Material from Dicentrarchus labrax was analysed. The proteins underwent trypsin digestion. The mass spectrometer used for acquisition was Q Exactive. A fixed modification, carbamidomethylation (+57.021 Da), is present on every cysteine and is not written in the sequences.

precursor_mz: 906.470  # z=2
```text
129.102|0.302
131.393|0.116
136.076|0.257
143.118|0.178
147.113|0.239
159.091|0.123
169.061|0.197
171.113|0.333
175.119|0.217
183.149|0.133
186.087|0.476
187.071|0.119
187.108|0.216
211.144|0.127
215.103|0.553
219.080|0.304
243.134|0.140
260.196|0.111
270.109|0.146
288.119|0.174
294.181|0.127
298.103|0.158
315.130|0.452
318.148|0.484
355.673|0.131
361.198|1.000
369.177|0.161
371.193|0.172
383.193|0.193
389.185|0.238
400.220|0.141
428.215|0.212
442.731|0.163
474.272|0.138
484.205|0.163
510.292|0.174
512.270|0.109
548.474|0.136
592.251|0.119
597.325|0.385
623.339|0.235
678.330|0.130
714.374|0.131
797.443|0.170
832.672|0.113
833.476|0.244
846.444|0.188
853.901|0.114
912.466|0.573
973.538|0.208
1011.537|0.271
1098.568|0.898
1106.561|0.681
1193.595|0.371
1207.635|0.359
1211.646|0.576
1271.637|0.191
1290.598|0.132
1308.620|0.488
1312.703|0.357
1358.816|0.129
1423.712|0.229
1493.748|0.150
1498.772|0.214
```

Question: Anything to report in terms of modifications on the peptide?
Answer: No, none to report.

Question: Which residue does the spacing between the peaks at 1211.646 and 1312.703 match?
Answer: The observed gap, 101.057, agrees with the residue mass of threonine (T), 101.048.

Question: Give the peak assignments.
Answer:
ion	m/z
y(1)-H2O	129.102
Imm-Y	136.076
y(1)	147.113
a(2)	187.108
b(2)	215.103
y(2)	260.196
internal GET-H2O	270.109
internal GET	288.119
b(4)	371.193
y(4)	510.292
y(5)	597.325
b(7)	714.374
y(7)	797.443
y(8)	912.466
y(9)	1011.537
y(10)	1098.568
y(11)	1211.646
y(12)	1312.703
y(14)	1498.772

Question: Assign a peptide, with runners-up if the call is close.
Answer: VDVGETLSVDTVSSYLK (prob. 0.99)

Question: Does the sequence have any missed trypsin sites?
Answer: No site was missed.